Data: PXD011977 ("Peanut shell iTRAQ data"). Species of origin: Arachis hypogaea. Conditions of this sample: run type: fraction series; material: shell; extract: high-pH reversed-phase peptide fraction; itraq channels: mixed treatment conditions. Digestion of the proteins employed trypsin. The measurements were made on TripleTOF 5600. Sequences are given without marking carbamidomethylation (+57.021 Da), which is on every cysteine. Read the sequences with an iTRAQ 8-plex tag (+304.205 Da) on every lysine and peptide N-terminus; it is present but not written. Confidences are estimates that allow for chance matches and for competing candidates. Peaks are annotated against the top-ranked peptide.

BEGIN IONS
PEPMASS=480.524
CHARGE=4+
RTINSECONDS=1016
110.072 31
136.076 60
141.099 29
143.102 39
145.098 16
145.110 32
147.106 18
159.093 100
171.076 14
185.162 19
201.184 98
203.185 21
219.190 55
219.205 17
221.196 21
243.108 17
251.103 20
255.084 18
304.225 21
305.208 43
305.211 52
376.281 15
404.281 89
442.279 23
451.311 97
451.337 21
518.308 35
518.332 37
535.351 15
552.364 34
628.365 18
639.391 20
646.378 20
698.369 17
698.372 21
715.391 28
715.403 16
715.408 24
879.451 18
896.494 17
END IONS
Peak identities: y1 at 451.311, y2 at 552.364, y3 at 639.391, b1 at 404.281, b2 at 518.332, b3 at 646.378, b5 at 896.494, b3-H2O at 628.365, b4-H2O at 715.403, b5-NH3 at 879.451, a1 at 376.281, imm. Y at 136.076, intact tag at 305.211
Rank 1: VNQSYVIATSTK (0.99)
Mods: only the fixed ones | Molecular formula: C71[13C]14H143N21[15N]2O26 | Explained intensity: 38% | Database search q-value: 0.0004